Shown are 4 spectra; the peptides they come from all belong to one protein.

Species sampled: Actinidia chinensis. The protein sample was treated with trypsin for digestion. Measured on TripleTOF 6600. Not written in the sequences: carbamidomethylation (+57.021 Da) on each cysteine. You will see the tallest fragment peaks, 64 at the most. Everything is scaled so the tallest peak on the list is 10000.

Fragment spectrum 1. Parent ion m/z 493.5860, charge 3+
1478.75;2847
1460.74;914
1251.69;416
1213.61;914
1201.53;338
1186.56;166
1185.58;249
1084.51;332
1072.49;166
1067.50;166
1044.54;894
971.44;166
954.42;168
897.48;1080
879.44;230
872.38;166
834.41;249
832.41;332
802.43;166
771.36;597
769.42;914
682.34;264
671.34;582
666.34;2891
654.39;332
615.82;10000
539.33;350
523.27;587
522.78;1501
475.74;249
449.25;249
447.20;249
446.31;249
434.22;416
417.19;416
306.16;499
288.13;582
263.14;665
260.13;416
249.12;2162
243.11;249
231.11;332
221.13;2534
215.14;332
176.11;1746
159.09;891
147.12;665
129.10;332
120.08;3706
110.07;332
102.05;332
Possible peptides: {"FTWFQDHASVIK": "confident"}
Assigned peaks:
m/z 654.39: y6
m/z 769.42: y7
m/z 897.48: y8
m/z 449.25: y8^2+
m/z 1044.54: y9
m/z 522.78: y9^2+
m/z 615.82: y10^2+
m/z 666.34: y11^2+
m/z 249.12: b2
m/z 215.14: y4-17^2+
m/z 1213.61: y10-17
m/z 231.11: b2-18
m/z 221.13: a2
m/z 1478.75: prec
m/z 288.13: internal TW
m/z 110.07: immonium H
m/z 120.08: immonium F
m/z 159.09: immonium W

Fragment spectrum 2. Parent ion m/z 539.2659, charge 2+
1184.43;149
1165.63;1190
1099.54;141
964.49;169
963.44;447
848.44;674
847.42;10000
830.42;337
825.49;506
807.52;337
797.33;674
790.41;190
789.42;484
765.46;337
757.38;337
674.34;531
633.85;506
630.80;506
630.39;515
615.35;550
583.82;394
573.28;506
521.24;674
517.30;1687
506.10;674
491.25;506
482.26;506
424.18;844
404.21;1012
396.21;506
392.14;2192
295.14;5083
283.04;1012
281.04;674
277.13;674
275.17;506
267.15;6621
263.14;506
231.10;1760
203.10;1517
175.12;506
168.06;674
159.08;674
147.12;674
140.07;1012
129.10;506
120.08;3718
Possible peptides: {"TEGCLLEQK": "confident"}
Assigned peaks:
m/z 147.12: y1
m/z 275.17: y2
m/z 517.30: y4
m/z 630.39: y5
m/z 790.41: y6
m/z 847.42: y7
m/z 231.10: b2
m/z 129.10: y1-18
m/z 830.42: y7-17
m/z 203.10: a2

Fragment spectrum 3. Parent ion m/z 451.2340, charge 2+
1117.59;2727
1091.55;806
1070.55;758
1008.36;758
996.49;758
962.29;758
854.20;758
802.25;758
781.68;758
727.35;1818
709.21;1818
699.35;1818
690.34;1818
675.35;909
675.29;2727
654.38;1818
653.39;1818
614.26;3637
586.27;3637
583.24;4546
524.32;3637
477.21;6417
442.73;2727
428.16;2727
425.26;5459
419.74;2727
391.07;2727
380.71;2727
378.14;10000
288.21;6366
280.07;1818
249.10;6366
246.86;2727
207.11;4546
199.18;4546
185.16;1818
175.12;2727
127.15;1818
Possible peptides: {"[Gln->pyro-Glu]-QHEVHIR": "confident"}
Assigned peaks:
m/z 175.12: y1
m/z 288.21: y2
m/z 425.26: y3
m/z 524.32: y4
m/z 249.10: b2
m/z 378.14: b3
m/z 477.21: b4
m/z 614.26: b5
m/z 727.35: b6
m/z 586.27: a5
m/z 699.35: a6
m/z 442.73: prec-17^2+

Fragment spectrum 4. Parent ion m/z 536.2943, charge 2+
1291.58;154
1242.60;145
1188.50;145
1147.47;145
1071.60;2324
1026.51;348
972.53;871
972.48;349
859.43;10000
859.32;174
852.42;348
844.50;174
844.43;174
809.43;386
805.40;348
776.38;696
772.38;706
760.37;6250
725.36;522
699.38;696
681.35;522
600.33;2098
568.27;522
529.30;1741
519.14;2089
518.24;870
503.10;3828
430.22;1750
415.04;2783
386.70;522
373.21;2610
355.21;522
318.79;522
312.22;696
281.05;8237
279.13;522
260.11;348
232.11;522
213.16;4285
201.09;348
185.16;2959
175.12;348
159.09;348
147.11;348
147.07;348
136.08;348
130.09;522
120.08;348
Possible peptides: {"VLVCAGVPEK": "confident"}
Assigned peaks:
m/z 147.11: y1
m/z 373.21: y3
m/z 529.30: y5
m/z 600.33: y6
m/z 760.37: y7
m/z 859.43: y8
m/z 430.22: y8^2+
m/z 972.53: y9
m/z 213.16: b2
m/z 312.22: b3
m/z 699.38: b7
m/z 130.09: y1-17
m/z 185.16: a2
m/z 232.11: internal VC-28
m/z 260.11: internal VC

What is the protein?
Alanine--tRNA ligase (CEY00_Acc20442, A0A2R6Q9L5).

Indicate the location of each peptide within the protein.
QHEVHIR (366-372), FTWFQDHASVIK (487-498), TEGCLLEQK (769-777), VLVCAGVPEK (883-892).

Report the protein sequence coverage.
They account for 38 of the protein's 950 residues (4%).